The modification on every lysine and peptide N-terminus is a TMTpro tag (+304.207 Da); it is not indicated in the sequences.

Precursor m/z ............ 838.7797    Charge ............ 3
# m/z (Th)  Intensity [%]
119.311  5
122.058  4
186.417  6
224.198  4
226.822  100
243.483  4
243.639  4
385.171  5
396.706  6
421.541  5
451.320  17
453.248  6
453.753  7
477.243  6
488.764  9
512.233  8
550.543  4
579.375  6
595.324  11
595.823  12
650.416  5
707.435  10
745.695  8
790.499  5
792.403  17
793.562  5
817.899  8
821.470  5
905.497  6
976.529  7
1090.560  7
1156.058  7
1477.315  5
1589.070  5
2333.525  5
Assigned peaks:
y1	451.320
y2	579.375
y3	650.416
y4	707.435
b4	792.403
b5	905.497
b6	976.529
b7	1090.560
Best candidate: TEEQLANVLNDFEGAQK - firm, 99%
Chemical formula: C97[13C]14H178N24[15N]4O37
Calculated mass: 2513.3259 Da
From protein: Chromosome partition protein Smc (smc, Q6MNS9)
Protein positions: 715-731
Residues the ladder does not order: T1-Q4, V8-E13

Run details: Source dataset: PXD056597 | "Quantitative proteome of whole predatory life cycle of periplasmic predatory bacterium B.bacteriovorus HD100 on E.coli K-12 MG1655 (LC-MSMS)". The sample material stems from Bdellovibrio bacteriovorus HD100. Recorded for this sample: strain: HD100 and K-12 MG1655; material: cell pellet; genotype: wild type; medium: Ca/HEPES buffer. The sample was digested using trypsin. Data acquired on Orbitrap Fusion Lumos.